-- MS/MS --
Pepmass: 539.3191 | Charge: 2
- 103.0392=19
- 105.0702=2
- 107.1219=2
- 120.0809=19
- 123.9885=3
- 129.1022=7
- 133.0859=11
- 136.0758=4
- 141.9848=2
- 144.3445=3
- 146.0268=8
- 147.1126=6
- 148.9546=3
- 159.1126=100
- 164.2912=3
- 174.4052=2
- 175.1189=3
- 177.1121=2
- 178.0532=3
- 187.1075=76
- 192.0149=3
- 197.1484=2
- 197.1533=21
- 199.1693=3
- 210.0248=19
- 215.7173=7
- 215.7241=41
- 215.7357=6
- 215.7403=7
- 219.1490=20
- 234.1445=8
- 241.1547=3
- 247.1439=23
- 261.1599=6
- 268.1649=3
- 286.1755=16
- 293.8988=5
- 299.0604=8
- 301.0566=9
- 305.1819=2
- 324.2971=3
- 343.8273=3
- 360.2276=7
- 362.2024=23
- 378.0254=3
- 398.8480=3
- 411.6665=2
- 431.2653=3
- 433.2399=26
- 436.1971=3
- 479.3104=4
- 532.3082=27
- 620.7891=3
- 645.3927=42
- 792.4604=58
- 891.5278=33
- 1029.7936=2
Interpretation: SVVFLVAGASK
Est. probability: 99%
Modified residues: none | Formula: C50H84N12O14 | Calculated mass: 1076.6230 Da | Matched intensity: 69% | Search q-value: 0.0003 | Precursor neutral mass: 1076.624 Da | Residues whose order the peaks leave open: S1-V2
Ion assignments: imm. F (120.0809), y(1)-H2O (129.1022), y(1) (147.1126), a(2) (159.1126), b(2) (187.1075), internal VF-CO (219.1490), y(2) (234.1445), internal VF (247.1439), internal FL (261.1599), b(3)-H2O (268.1649), b(3) (286.1755), y(3) (305.1819), internal VFL (360.2276), y(4) (362.2024), internal FLVA (431.2653), b(4) (433.2399), y(6) (532.3082), b(6) (645.3927), y(8) (792.4604), y(9) (891.5278)

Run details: The sample originates from Synechocystis sp. PCC 6803. Enzymatic digestion was performed using trypsin. Acquisition was done on Q Exactive HF. The software merged each recognised isotope cluster into one peak at charge 1.